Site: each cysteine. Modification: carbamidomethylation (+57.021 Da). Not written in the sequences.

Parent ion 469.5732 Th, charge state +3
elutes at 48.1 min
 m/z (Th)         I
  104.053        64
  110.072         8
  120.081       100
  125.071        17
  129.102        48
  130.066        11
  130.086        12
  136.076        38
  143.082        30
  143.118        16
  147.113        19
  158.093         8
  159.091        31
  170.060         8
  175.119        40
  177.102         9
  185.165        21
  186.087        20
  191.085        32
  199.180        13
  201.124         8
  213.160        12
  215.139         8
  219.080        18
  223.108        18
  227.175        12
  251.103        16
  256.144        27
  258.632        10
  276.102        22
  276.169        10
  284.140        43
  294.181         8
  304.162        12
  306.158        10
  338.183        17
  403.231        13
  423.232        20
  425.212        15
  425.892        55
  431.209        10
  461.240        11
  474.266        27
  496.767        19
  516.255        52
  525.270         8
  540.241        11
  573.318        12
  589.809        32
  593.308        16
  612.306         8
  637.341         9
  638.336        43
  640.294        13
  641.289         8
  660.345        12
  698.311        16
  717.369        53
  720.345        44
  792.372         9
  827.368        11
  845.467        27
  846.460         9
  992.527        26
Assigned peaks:
* 175.12 = y1 +R
* 304.16 = y2 +E
* 403.23 = y3 +V
* 474.27 = y4 +A
* 660.35 = y5 +W
* 717.37 = y6 +G
* 845.47 = y7 +K
* 423.23 = y7^2
* 992.53 = y8 +F
* 496.77 = y8^2
* 589.81 = y9^2 +W
* 638.34 = y10^2 +P
* 425.89 = y10^3
* 158.09 = y1-17
* 431.21 = int PWF
* 104.05 = M immonium
* 120.08 = F immonium
* 159.09 = W immonium
Peptide: MPWFKGWAVER (99%)
Molecular formula: C68H95N17O14S
Explained intensity: 43%
Species: Psylliodes chrysocephalus
Order not shown by the fragments: none

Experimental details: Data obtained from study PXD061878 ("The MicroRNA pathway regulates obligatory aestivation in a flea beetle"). Sample from Psylliodes chrysocephalus. Conditions of this sample: material: whole body, adult females (pool of 4). Proteins were cut into peptides with trypsin. The instrument in this experiment was Q Exactive; ions were fragmented by HCD.